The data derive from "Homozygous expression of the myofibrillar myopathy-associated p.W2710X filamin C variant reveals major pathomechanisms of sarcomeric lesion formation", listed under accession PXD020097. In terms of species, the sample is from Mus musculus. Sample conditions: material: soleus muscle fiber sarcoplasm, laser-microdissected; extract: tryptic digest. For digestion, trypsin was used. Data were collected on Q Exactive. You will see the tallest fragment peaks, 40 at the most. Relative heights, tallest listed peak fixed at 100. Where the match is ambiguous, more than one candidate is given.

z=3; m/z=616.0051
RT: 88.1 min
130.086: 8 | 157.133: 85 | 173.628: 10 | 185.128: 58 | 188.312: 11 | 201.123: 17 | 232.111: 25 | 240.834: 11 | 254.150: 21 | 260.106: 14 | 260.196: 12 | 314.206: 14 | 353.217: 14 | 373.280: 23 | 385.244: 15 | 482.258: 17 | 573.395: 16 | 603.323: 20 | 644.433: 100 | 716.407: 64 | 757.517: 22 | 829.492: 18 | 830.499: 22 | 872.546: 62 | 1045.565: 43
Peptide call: ALVC(+57.02)VENSTDLASILIK
Confidence: fairly confident
Modified residues: carbamidomethylation on C4; Elemental formula: C80H140N20O27S; Mass error: +0.9 ppm; Backbone bonds with an ion: 7 of 16; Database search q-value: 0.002; Source protein: Titin (Ttn, A2ASS6); Position in protein: 28706-28722; Protein's organism: Mus musculus; Neutral mass: 1844.993 Da; Specificity: one end was not made by the enzyme
Ion assignments:
130.086: 8 = y1-NH3 | 157.133: 85 = a2 | 173.628: 10 = unassigned | 185.128: 58 = b2 | 188.312: 11 = unassigned | 201.123: 17 = int(SI) | 232.111: 25 = int(VC(+57.02)-CO) | 240.834: 11 = unassigned | 254.150: 21 = unassigned | 260.106: 14 = int(VC(+57.02)) | 260.196: 12 = y2 | 314.206: 14 = y6-NH3++ | 353.217: 14 = unassigned | 373.280: 23 = y3 | 385.244: 15 = int(LASI) | 482.258: 17 = unassigned | 573.395: 16 = y5 | 603.323: 20 = unassigned | 644.433: 100 = y6 | 716.407: 64 = unassigned | 757.517: 22 = y7 | 829.492: 18 = unassigned | 830.499: 22 = unassigned | 872.546: 62 = y8 | 1045.565: 43 = unassigned